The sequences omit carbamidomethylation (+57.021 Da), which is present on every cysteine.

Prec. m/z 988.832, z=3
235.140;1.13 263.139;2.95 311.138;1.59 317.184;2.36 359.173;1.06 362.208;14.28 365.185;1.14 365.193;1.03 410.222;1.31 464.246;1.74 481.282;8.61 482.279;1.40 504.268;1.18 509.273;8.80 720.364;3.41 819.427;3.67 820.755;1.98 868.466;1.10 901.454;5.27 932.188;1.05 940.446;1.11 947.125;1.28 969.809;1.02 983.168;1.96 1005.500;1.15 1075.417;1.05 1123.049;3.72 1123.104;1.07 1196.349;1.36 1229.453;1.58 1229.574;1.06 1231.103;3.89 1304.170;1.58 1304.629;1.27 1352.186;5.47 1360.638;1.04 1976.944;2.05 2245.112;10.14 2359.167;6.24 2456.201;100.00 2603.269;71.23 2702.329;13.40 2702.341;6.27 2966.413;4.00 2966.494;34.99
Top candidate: YVVFPNPTYDEFFVGNIDKSKEEVK
Probability correct: 0.90
Theoretical neutral mass: 2963.4593 Da
Intensity explained: 75%
Bond coverage: 6 of 24
Source protein: T9SS C-terminal target domain-containing protein (D1632_01190, A0A3M7LDK6)
Order taken from the database: Y1-V2, P7-K21, E22-K25
What each peak is: 504.27 [y4]; 2245.11 [y19]; 1123.05 [y19^2]; 2359.17 [y20]; 2456.20 [y21]; 2603.27 [y22]; 2702.33 [y23]; 263.14 [b2]; 362.21 [b3]; 509.27 [b4]; 720.36 [b6]; 1231.10 [b21^2]; 901.45 [b8-NH3]; 235.14 [a2]; 481.28 [a4]; 983.17 [precursor-NH3^3]; 359.17 [internal-FPN]

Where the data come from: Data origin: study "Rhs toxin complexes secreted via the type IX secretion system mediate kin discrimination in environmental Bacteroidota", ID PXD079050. Species of origin: Chryseobacterium nematophagum. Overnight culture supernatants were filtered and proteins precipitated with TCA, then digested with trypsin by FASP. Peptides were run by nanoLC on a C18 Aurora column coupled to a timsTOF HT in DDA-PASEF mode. Sample details: material: culture supernatant (secreted proteins); genotype: wild type; time: overnight culture; extract: TCA precipitation. The digest was prepared with trypsin. The instrument used was timsTOF HT.